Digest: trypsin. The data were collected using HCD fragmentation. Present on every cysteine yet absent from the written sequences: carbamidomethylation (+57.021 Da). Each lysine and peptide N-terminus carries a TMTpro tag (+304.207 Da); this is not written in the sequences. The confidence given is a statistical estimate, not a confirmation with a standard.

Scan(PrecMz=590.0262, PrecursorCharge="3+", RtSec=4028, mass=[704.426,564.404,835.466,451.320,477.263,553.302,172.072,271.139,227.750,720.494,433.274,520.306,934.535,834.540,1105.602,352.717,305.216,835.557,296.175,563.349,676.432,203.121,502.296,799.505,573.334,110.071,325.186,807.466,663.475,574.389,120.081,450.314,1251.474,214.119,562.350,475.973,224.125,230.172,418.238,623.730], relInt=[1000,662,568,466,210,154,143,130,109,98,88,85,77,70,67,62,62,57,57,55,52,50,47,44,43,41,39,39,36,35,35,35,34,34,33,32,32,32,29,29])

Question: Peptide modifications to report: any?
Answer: Nope.

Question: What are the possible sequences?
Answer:
* QSALMVNGVLK 0.99

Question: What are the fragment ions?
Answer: int. NG at 172.07, int. VN at 214.12, int. VNG at 271.14, tag ion at 305.22, b1 at 433.27, y1 at 451.32, b2-H2O at 502.30, b2 at 520.31, a3 at 563.35, y2 at 564.40, b3-H2O at 573.33, y3 at 663.48, a4 at 676.43, b4 at 704.43, y4 at 720.49, y5 at 834.54, b5 at 835.47, b6 at 934.54, b8 at 1105.60